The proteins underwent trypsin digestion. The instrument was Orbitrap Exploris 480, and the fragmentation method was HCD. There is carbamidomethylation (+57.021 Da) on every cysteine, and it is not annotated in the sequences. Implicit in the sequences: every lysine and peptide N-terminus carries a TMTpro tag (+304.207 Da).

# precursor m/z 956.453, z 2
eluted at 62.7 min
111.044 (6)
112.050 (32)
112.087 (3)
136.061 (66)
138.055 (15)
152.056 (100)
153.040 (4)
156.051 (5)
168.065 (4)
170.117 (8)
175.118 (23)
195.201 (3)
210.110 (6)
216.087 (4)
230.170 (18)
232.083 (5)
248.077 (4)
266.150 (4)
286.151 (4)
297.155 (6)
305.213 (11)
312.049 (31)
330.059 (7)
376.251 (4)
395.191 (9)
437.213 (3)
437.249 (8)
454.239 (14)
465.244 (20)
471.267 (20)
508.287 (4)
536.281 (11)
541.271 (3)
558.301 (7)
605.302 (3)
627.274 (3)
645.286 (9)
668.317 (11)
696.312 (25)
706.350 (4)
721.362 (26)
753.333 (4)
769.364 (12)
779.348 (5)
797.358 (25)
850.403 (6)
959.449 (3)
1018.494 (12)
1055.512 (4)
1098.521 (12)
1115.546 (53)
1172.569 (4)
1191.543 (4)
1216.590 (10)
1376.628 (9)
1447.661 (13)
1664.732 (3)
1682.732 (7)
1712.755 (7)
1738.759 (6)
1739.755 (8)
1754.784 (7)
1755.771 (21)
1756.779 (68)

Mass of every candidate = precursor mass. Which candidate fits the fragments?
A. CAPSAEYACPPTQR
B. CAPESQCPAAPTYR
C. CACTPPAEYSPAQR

Select C (CACTPPAEYSPAQR). b and y ions that find a matching peak: 5 for A, 5 for B and 15 for C.

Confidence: 0.99
Ion assignments: [(1115.546, "y(10)"), (721.362, "y(6)"), (797.358, "b(4)"), (696.312, "b(3)"), (175.118, "y(1)"), (471.267, "y(4)"), (465.244, "b(1)"), (454.239, "y(4)-NH3"), (1447.661, "y(13)"), (1098.521, "y(10)-NH3"), (769.364, "a(4)"), (1018.494, "y(9)"), (536.281, "b(2)"), (668.317, "a(3)"), (305.213, "whole tag"), (1216.590, "y(11)"), (395.191, "internal PPAE"), (645.286, "internal PPAEYS"), (1376.628, "y(12)"), (437.249, "a(1)"), (558.301, "y(5)"), (297.155, "internal PAQ"), (850.403, "y(7)"), (779.348, "b(4)-H2O"), (508.287, "a(2)"), (1191.543, "b(8)"), (266.150, "internal PPA"), (286.151, "y(2)-NH3"), (541.271, "y(5)-NH3"), (112.087, "Imm-R-NH3")]